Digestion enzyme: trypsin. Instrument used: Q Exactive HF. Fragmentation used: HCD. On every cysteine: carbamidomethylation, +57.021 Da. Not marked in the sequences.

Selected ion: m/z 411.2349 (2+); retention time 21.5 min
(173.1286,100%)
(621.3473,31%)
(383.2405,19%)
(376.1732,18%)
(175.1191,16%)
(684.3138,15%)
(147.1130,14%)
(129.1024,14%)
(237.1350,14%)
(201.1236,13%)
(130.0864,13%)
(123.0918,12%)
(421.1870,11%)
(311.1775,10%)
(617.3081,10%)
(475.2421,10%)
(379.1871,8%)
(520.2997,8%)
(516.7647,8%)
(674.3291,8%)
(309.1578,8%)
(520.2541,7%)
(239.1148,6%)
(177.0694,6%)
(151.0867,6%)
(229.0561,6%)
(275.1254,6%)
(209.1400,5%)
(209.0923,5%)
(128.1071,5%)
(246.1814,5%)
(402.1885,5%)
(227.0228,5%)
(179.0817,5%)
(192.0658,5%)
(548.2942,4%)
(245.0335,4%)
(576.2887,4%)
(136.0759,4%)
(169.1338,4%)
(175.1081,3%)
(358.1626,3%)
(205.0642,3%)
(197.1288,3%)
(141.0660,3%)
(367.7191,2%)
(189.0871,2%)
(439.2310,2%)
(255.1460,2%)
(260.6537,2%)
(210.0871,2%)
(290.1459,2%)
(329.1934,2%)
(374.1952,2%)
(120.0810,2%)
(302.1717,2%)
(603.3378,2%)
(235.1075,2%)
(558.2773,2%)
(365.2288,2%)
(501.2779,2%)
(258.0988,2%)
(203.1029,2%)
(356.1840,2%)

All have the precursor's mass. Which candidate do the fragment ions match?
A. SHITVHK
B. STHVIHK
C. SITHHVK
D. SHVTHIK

Candidate C. A count of matched b and y ions gives 4 for A, 3 for B, 12 for C and 2 for D.

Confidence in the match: confident
Annotation:
129.1024  y1-18
130.0864  y1-17
147.1130  y1
173.1286  a2
201.1236  b2
209.1400  internal-HV-28
237.1350  internal-HV
239.1148  internal-TH
246.1814  y2
260.6537  y4^2+
275.1254  internal-HH
302.1717  b3
311.1775  y5^2+
358.1626  internal-THH-18
365.2288  y3-18
367.7191  y6^2+
374.1952  internal-HHV
376.1732  internal-THH
383.2405  y3
439.2310  b4
475.2421  internal-THHV
520.2997  y4
548.2942  a5
558.2773  b5-18
576.2887  b5
603.3378  y5-18
621.3473  y5